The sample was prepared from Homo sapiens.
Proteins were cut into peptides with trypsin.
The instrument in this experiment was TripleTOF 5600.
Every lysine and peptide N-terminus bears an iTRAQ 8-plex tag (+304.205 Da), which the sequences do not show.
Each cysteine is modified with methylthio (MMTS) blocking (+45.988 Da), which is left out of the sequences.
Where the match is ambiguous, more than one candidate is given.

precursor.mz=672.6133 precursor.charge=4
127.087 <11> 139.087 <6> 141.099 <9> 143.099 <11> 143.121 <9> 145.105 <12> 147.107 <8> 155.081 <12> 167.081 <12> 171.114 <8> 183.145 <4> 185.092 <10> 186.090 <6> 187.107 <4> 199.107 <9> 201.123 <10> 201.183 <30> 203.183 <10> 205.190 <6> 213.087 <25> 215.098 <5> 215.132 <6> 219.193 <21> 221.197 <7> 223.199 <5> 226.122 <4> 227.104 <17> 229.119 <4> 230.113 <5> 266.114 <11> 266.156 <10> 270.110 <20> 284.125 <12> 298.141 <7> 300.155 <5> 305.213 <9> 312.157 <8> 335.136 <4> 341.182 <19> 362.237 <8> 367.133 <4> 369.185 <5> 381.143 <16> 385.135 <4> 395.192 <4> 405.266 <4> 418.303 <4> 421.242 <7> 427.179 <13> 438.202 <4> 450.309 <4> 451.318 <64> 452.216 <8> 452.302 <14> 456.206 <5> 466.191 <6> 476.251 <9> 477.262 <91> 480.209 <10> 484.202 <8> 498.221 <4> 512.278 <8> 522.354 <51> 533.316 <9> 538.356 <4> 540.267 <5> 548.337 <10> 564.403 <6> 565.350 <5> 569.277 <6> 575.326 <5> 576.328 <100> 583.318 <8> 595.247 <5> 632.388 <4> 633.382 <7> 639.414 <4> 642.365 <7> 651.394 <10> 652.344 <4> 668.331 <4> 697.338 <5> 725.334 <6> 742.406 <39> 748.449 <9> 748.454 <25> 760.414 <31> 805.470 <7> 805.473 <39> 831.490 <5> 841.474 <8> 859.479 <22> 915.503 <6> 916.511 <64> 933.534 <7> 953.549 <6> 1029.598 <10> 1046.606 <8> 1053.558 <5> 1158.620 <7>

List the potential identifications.
GDVPSVGLEGPDVDLQGPEAK
Certainty: high

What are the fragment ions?
451.32 y1, 522.35 y2, 651.39 y3, 748.45 y4, 805.47 y5, 933.53 y6, 1046.61 y7, 362.24 b1, 477.26 b2, 576.33 b3, 760.41 b5, 859.48 b6, 916.51 b7, 1029.60 b8, 1158.62 b9, 633.38 y3-H2O, 915.50 y6-H2O, 742.41 b5-H2O, 841.47 b6-H2O, 548.34 a3, 831.49 a6, 127.09 internal-GP-CO, 155.08 internal-GP, 167.08 internal-PS-H2O, 171.11 internal-GL, 185.09 internal-PS, 187.11 internal-SV, 199.11 internal-PE-CO, 201.12 internal-DL-CO, 213.09 internal-PD, 227.10 internal-PE, 229.12 internal-DL, 266.11 internal-EGP-H2O, 270.11 internal-GPD, 284.13 internal-EGP, 298.14 internal-PEA, 300.16 internal-GLE, 312.16 internal-DVP, 341.18 internal-PSVG, 427.18 internal-PDVD, 540.27 internal-PDVDL, 305.21 intact tag